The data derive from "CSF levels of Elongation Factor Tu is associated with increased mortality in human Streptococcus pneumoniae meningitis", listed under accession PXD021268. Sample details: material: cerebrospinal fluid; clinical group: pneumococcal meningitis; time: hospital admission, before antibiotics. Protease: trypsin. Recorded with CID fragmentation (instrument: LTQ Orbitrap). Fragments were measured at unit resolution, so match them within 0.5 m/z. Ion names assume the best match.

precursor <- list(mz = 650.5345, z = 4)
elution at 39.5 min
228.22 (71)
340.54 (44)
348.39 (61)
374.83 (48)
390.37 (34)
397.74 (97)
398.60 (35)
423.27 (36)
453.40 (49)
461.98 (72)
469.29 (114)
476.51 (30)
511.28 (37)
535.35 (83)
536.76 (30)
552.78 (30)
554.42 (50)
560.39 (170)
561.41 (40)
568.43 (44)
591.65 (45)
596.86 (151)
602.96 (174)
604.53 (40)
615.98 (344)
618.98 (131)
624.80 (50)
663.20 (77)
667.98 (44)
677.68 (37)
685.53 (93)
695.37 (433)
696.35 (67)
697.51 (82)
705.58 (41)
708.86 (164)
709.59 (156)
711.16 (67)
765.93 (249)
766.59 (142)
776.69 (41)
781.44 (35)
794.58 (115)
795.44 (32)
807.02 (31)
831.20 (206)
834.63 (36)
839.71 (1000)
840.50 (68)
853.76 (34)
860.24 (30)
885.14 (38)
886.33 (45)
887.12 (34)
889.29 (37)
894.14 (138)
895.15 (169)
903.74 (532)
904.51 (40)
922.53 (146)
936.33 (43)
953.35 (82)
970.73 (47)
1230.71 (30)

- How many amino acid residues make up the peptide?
  Number of residues: 22.

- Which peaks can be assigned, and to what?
  b6^2+ 348.39
b7^2+ 397.74
b8^2+ 461.98
b4 or y4 469.29
b9^2+ 535.35
y14^3+ 560.39
y5 568.43
y15^3+ 602.96
y11^2+ 615.98
b11^2+ 685.53
b6 695.37
b6 13C 696.35
y6 697.51
y12^2+ 708.86
y13^2+ 765.93
b7 794.58
b7 13C 795.44
y14^2+ 839.71
y15^2+ 903.74
b8 922.53
y16^2+ 953.35
y11 1230.71

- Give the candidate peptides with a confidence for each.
  SHEDPEVQFNWYVDGVEVHNAK (high)